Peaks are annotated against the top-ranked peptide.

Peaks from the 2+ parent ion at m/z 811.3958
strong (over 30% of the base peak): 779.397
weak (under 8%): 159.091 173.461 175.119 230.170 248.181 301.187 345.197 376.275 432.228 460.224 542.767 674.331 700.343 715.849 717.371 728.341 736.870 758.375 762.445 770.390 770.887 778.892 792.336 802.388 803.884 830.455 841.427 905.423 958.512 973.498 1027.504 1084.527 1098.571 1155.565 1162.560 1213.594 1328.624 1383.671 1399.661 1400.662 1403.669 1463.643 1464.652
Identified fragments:
* 159.09 = immonium W
* 175.12 = y1
* 230.17 = whole tag
* 345.20 = b1
* 432.23 = a2
* 460.22 = b2
* 700.34 = y6-NH3
* 717.37 = y6
* 728.34 = b5-CH4SO
* 779.40 = precursor-CH4SO^2
* 792.34 = b5
* 802.39 = precursor-H2O^2
* 830.46 = y7
* 841.43 = b6-CH4SO
* 905.42 = b6
* 958.51 = y8
* 1027.50 = b7-CH4SO
* 1084.53 = b8-CH4SO
* 1098.57 = y10-CH4SO
* 1155.57 = b9-CH4SO
* 1162.56 = y10
* 1213.59 = y11-CH4SO
* 1383.67 = b11-CH4SO
Top candidate: [TMT6plex]-DDGM[Oxidation]QIWGAVER (confident)
Modifications: a TMT 6/10/11-plex tag on the N-terminus and oxidation on M4; Calculated mass: 1620.7769 Da; Error: +0.1 ppm; Backbone bonds with an ion: 6 of 11; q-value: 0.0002; Taxon: Homo sapiens; Observed mass: 1620.777 Da; Residues the ladder does not order: G3-M4, W7-E11

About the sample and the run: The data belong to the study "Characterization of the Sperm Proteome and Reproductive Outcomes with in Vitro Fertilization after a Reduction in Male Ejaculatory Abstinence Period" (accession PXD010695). The sample derives from Homo sapiens. Sample details: material: sperm from semen; clinical group: normal. Protease: trypsin. Spectra from Orbitrap Fusion, fragmentation method HCD.